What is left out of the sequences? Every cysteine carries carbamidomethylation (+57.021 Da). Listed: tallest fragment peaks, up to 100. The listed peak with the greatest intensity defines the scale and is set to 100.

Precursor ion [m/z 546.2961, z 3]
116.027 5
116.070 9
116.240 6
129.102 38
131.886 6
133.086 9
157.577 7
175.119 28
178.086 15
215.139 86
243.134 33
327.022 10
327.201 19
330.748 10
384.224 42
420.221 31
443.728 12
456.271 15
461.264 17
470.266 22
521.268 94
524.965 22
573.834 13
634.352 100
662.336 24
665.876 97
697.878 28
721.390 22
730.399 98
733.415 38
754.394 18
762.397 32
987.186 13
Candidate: IETM[Oxidation]REKVLTSSAR (prob. 99%)
Elemental formula: C67H121N21O24S | Error: +3.1 ppm | Intensity explained: 70% | Cleavages seen: 8 of 13 | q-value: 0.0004 | Protein: Albumin (ALB, A0A140T897) | Position in protein: 205-218 | Taxon: Bos taurus
Peak annotations: 175.119 -> y1, 420.221 -> y4, 521.268 -> y5, 634.352 -> y6, 733.415 -> y7, 573.834 -> y10(2+), 697.878 -> y12(2+), 762.397 -> y13(2+), 243.134 -> b2, 665.876 -> y12-CH4SO(2+), 730.399 -> y13-CH4SO(2+), 443.728 -> b7-H2O(2+), 215.139 -> a2, 524.965 -> p-CH4SO(3+)

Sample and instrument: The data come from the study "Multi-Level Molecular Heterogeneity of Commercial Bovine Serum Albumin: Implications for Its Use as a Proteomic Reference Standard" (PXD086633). organism=Bos taurus. The sample: material: commercial serum albumin preparation; commercial source: Amersham/GE Healthcare; extract: reduced, carbamidomethylated, trypsin digest. The protein sample was treated with trypsin for digestion. Spectra were acquired by HCD fragmentation; the instrument was Q Exactive.